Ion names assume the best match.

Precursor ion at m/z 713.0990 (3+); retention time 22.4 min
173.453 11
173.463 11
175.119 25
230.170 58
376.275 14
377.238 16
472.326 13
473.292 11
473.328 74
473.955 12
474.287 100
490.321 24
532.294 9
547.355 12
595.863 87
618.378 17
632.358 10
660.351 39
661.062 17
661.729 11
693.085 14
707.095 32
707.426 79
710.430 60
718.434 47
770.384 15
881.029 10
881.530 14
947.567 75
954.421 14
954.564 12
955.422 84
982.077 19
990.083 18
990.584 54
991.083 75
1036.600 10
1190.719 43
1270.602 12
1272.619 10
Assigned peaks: 175.119 -> y_1 +R; 947.567 -> y_6; 474.287 -> y_6++; 710.430 -> y_8++ +K[TMT6plex]N[Deamidated]; 881.029 -> y_11++ +LID; 377.238 -> b_1 +[TMT6plex]-F; 490.321 -> b_2 +L; 718.434 -> b_4 +ID; 1190.719 -> b_6 +K[TMT6plex]N[Deamidated]; 595.863 -> b_6++; 707.095 -> parent-H2O+++; 707.426 -> parent-NH3+++; 473.292 -> internal-DK[TMT6plex]; 230.170 -> cleaved tag; 881.530 -> y_11++ isotope
Best hit: [TMT6plex]-FLIDK[TMT6plex]N[Deamidated]GC[Carbamidomethyl]VVK[TMT6plex]R
Conf.: 70%
Other possibilities: something else [30%]
Measured neutral mass: 2136.275 Da

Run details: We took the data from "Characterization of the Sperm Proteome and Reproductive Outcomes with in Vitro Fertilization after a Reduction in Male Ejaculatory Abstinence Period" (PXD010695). Source species: Homo sapiens. Recorded for this sample: material: sperm from semen; clinical group: normal. Protein digestion was performed with trypsin. The mass spectrometer used was Orbitrap Fusion, with HCD as the fragmentation method.